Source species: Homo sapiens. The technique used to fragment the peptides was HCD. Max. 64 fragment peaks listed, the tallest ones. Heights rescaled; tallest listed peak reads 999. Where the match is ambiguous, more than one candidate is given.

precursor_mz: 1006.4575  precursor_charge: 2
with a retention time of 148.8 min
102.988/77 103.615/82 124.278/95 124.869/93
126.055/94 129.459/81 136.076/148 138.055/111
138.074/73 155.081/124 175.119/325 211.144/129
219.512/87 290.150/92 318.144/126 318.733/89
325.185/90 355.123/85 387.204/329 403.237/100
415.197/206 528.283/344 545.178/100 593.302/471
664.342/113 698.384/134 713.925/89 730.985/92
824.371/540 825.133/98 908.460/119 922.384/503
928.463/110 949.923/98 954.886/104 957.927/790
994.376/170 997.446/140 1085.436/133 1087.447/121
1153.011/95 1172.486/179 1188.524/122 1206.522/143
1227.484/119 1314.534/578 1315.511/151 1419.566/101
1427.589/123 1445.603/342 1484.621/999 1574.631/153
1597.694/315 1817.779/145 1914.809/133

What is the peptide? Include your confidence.
PPGYIGLSC[+57.0215]QDC[+57.0215]APGYTR
Estimated confidence: 99%

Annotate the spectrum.
136.076: Y immonium
155.081: internal PG
175.119: y1+
318.144: internal PGY
387.204: a4+
415.197: b4+
528.283: b5+
593.302: y5+
664.342: y6+
698.384: b7+
824.371: y7+
922.384: y8-NH3+
957.927: y17++
997.446: p-H2O++
1188.524: b11+
1227.484: y10+
1314.534: y11+
1427.589: y12+
1484.621: y13+
1597.694: y14+
1817.779: y16+
1914.809: y17+

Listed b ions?
b4, b5, b7 and b11.

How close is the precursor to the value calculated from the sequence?
Calculated m/z 1006.4537 implies an error of +3.8 ppm.

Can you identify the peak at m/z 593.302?
That peak, m/z 593.302, is y5+: the last 5 residues (PGYTR), charge 1+.